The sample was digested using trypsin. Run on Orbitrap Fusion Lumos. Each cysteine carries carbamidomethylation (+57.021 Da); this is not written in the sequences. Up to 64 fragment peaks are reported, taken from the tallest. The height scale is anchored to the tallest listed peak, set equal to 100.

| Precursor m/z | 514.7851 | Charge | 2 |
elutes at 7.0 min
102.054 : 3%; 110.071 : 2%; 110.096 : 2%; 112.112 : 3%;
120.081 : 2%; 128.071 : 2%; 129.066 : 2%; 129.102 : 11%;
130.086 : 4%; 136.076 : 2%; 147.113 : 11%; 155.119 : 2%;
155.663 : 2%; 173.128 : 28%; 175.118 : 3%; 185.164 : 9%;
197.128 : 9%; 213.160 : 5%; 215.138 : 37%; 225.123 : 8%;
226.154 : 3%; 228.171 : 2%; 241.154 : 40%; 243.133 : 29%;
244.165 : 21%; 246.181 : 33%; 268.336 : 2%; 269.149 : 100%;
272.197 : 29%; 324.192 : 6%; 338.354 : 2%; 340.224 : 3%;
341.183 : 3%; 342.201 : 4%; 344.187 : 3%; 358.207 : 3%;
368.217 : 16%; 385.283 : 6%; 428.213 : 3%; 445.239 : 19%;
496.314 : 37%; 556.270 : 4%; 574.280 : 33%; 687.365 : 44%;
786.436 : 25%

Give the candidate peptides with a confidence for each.
ELVLESNPK
Match confidence: 99%

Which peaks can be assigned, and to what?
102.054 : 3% [a(1)]; 110.071 : 2% [unassigned]; 110.096 : 2% [unassigned]; 112.112 : 3% [unassigned];
120.081 : 2% [unassigned]; 128.071 : 2% [unassigned]; 129.066 : 2% [unassigned]; 129.102 : 11% [y(1)-H2O];
130.086 : 4% [y(1)-NH3]; 136.076 : 2% [unassigned]; 147.113 : 11% [y(1)]; 155.119 : 2% [unassigned];
155.663 : 2% [unassigned]; 173.128 : 28% [unassigned]; 175.118 : 3% [unassigned]; 185.164 : 9% [int. LV-CO];
197.128 : 9% [unassigned]; 213.160 : 5% [int. LV]; 215.138 : 37% [a(2)]; 225.123 : 8% [b(2)-H2O];
226.154 : 3% [y(2)-H2O]; 228.171 : 2% [unassigned]; 241.154 : 40% [unassigned]; 243.133 : 29% [b(2)];
244.165 : 21% [y(2)]; 246.181 : 33% [unassigned]; 268.336 : 2% [unassigned]; 269.149 : 100% [unassigned];
272.197 : 29% [unassigned]; 324.192 : 6% [b(3)-H2O]; 338.354 : 2% [unassigned]; 340.224 : 3% [unassigned];
341.183 : 3% [y(3)-NH3]; 342.201 : 4% [b(3)]; 344.187 : 3% [y(6) 2+]; 358.207 : 3% [y(3)];
368.217 : 16% [unassigned]; 385.283 : 6% [unassigned]; 428.213 : 3% [y(4)-NH3]; 445.239 : 19% [y(4)];
496.314 : 37% [unassigned]; 556.270 : 4% [y(5)-H2O]; 574.280 : 33% [y(5)]; 687.365 : 44% [y(6)];
786.436 : 25% [y(7)]

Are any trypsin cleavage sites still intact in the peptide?
The peptide contains none.

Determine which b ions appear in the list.
b2 and b3.